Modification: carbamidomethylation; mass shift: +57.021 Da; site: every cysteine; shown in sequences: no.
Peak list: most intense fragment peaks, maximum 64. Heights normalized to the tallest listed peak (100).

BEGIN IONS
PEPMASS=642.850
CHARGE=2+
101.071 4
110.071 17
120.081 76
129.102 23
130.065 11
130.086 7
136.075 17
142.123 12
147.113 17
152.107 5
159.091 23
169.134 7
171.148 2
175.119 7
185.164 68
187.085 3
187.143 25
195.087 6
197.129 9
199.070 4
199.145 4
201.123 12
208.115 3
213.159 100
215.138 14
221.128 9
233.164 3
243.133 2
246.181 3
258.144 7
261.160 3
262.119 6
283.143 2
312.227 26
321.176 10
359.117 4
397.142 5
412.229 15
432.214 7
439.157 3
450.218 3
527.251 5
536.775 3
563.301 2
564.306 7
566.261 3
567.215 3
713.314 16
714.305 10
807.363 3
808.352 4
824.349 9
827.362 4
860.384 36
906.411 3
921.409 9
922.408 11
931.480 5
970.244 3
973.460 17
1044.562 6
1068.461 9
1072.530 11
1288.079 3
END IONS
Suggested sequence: LVVLFGEDHQK
Confidence: firm, 99%
Mods: none
Calculated mass: 1283.6874 Da
Share of listed intensity explained: 60%
Cleavages seen: 7 of 10
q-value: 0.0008
Precursor neutral mass: 1283.685 Da
Order taken from the database: L1-V2, G6-E7, H9-Q10
Peaks accounted for: {"y1": 147.11, "y3": 412.23, "y4": 527.25, "y6": 713.31, "y7": 860.38, "y8": 973.46, "y9": 1072.53, "y9 2+": 536.78, "b2": 213.16, "b3": 312.23, "y1-H2O": 129.10, "y1-NH3": 130.09, "y2-NH3": 258.14, "a2": 185.16, "int VV-CO": 171.15, "int VV": 199.15, "int LF-CO": 233.16, "int LF": 261.16, "int GEDH": 439.16, "imm. Q": 101.07, "imm. H": 110.07, "imm. F": 120.08}

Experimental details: Protease: trypsin. Which instrument? Q Exactive. The peak lists were processed by MaxQuant, which moves fragments of known charge to their 1+ m/z.